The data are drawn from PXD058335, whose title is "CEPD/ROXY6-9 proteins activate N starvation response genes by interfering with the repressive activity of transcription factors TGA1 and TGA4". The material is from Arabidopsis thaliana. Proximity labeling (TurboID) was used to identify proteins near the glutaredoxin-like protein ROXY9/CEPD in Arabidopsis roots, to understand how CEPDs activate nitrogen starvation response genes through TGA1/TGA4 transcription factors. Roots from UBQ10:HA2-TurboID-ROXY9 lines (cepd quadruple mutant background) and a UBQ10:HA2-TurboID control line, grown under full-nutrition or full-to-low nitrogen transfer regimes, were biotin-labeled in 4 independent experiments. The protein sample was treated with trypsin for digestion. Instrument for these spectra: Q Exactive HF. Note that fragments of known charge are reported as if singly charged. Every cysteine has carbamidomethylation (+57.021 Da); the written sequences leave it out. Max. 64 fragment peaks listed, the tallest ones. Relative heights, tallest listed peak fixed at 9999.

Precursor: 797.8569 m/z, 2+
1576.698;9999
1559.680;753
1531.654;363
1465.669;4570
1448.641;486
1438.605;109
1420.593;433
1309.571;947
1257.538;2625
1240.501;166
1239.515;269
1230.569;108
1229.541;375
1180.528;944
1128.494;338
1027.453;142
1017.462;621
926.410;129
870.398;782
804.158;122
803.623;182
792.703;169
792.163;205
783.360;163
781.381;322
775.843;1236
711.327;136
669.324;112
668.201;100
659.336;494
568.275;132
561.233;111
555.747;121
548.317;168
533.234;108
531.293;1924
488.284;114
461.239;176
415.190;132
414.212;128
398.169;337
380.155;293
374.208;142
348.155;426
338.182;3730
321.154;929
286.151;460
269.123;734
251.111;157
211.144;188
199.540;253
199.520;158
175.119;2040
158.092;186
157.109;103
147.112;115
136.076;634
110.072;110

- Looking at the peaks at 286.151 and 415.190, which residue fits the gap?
  Observed 129.039, residue mass 129.043, matched to glutamate (E).

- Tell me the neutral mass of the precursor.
  1593.699 Da, obtained as 2 × (m/z − 1.00728).

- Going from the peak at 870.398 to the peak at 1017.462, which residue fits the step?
  The spacing of 147.064 matches phenylalanine (F), whose residue mass is 147.068.

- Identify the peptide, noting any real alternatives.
  EREYFSNTTEYR 0.99

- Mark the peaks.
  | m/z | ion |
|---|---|
| 175.12 | y1 +R |
| 338.18 | y2 +Y |
| 568.28 | y4 +TE |
| 669.32 | y5 +T |
| 783.36 | y6 +N |
| 870.40 | y7 +S |
| 1017.46 | y8 +F |
| 1180.53 | y9 +Y |
| 1309.57 | y10 +E |
| 1465.67 | y11 +R |
| 286.15 | b2 +ER |
| 415.19 | b3 +E |
| 926.41 | b7 |
| 1027.45 | b8 +T |
| 1128.49 | b9 +T |
| 1257.54 | b10 +E |
| 1420.59 | b11 +Y |
| 157.11 | y1-18 |
| 158.09 | y1-17 |
| 321.15 | y2-17 |
| 1448.64 | y11-17 |
| 269.12 | b2-17 |
| 398.17 | b3-17 |
| 561.23 | b4-17 |
| 555.75 | b9-18^2 |
| 1239.52 | b10-18 |
| 1240.50 | b10-17 |
| 1229.54 | a10 |
| 136.08 | Imm-Y |